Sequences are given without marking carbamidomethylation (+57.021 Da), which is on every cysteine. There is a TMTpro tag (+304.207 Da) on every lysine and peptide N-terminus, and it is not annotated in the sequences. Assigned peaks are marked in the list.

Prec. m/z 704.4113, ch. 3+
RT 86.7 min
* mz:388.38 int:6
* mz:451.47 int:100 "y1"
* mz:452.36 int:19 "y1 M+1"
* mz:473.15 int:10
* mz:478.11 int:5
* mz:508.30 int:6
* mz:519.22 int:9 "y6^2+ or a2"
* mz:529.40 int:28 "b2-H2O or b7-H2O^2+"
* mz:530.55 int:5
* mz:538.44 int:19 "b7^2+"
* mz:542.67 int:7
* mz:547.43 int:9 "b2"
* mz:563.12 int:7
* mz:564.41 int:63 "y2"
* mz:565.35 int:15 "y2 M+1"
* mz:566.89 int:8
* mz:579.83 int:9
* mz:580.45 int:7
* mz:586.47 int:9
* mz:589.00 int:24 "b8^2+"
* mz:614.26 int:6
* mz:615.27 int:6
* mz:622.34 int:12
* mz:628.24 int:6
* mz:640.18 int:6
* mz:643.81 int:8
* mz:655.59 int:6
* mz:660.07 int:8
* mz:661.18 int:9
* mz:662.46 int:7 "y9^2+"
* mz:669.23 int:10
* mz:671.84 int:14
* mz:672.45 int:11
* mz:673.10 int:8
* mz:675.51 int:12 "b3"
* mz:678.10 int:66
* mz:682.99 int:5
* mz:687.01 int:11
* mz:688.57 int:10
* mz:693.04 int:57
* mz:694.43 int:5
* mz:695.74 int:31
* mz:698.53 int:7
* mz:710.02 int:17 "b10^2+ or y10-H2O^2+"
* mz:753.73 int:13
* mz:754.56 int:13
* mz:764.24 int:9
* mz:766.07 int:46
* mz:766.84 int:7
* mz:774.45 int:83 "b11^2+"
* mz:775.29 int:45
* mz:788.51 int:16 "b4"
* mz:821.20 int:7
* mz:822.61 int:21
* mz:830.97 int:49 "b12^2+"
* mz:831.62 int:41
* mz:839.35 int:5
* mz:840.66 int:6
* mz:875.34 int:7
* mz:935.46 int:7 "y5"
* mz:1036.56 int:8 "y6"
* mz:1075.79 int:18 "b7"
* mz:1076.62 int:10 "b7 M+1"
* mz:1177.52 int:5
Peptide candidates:
* IEQISSITNQELK 99%
PTMs: only the fixed ones | Calculated mass: 2110.2131 Da | Matched intensity: 46% | Bond coverage: 7 of 12 | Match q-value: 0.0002 | Organism: Homo sapiens | Residues whose order the peaks leave open: I1-E2, S5-I7, N9-E11

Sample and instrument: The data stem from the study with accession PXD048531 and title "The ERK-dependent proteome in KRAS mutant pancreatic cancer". Derived from Homo sapiens. Sample conditions: material: cultured cells; health: pancreatic ductal adenocarcinoma (KRAS mutant); extract: total peptides (global proteome); multiplexed conditions: SCH772984 1 uM vs vehicle (DMSO), 1 h and 24 h; fraction: 8. Digest: trypsin. The peptide ions were fragmented by CID; the mass spectrometer was Orbitrap Fusion Lumos. Fragments were measured at unit resolution, so match them within 0.5 m/z.